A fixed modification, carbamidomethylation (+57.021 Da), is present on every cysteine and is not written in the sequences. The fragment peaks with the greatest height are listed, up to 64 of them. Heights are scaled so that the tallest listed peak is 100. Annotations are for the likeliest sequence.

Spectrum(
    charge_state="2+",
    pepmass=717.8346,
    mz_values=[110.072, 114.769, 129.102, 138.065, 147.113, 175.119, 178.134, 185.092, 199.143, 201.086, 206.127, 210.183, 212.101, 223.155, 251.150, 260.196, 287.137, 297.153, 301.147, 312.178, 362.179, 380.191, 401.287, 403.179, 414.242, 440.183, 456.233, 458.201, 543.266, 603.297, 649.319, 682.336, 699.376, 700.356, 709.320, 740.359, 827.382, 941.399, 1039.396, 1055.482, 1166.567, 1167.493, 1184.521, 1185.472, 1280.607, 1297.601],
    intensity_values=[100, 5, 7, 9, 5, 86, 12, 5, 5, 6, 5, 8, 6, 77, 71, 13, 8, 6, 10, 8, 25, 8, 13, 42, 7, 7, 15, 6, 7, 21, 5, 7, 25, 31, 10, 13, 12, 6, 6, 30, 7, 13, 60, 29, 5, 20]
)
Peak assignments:
Imm-H: 110.072
y1: 175.119
a2: 223.155
b2: 251.150
y2: 312.178
b3-H2O: 362.179
b3: 380.191
y4: 456.233
y5: 603.297
prec-NH3²⁺: 709.320
y6: 740.359
y7: 827.382
y9: 1055.482
y10-NH3: 1167.493
y10: 1184.521
y11: 1297.601
Best match: HLENNSHFGSHR
Match probability: 99%
Calculated mass: 1433.6549 Da
Precursor mass error: -0.1 ppm
Bonds covered: 9 of 11
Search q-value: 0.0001
Taxon: Rattus norvegicus
Observed mass: 1433.655 Da

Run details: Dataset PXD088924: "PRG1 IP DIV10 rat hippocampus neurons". Organism: Rattus norvegicus. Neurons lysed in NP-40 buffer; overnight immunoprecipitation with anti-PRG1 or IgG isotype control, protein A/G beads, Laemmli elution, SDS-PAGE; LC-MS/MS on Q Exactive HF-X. Experimental condition: material: primary hippocampal neurons, immunoprecipitate; time: 10 days in vitro. enzyme=trypsin. Note that the instrument was Q Exactive HF-X. Peaks come from MaxQuant's processed lists, in which most multiply charged fragments are given as 1+.